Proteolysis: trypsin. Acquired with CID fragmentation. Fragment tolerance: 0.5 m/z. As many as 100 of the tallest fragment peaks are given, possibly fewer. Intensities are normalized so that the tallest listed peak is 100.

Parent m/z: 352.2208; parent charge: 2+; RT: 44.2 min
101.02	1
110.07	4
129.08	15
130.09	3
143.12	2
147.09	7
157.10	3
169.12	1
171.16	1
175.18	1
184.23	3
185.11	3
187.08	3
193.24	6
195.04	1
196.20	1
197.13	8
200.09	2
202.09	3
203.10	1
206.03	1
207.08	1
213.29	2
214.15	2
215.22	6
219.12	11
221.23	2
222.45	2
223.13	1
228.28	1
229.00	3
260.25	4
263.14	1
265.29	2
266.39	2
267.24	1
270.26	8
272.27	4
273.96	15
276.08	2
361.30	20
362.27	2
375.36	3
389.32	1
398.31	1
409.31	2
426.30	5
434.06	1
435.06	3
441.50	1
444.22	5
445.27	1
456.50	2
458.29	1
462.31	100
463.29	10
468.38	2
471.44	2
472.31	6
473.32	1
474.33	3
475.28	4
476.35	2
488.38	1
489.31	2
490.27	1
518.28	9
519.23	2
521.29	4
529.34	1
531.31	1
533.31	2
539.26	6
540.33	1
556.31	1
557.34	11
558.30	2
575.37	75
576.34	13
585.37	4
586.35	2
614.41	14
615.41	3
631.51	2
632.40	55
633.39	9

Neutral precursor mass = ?
It comes to 702.427 Da, via (m/z − 1.00728) × 2.

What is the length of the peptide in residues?
Length: 7 residues.

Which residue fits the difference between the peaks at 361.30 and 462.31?
Gap 101.01: threonine (T), residue mass 101.05.

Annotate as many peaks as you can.
147.09: y1 +K; 260.25: y2 +L; 361.30: y3 +T; 462.31: y4 +T; 575.37: y5 +L; 632.40: y6 +G; 129.08: b2 +AG; 444.22: b5 +LTT; 557.34: b6 +L; 614.41: y6-H2O; 426.30: b5-H2O; 539.26: b6-H2O; 214.15: a3; 362.27: y3 M+1; 463.29: y4 M+1; 540.33: b6-H2O M+1; 558.30: b6 M+1; 576.34: y5 M+1; 633.39: y6 M+1

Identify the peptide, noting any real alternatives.
AGLTTLK, near certain, 98%

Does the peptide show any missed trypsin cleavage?
Zero missed sites.

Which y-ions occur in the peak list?
y1, y2, y3, y4, y5 and y6.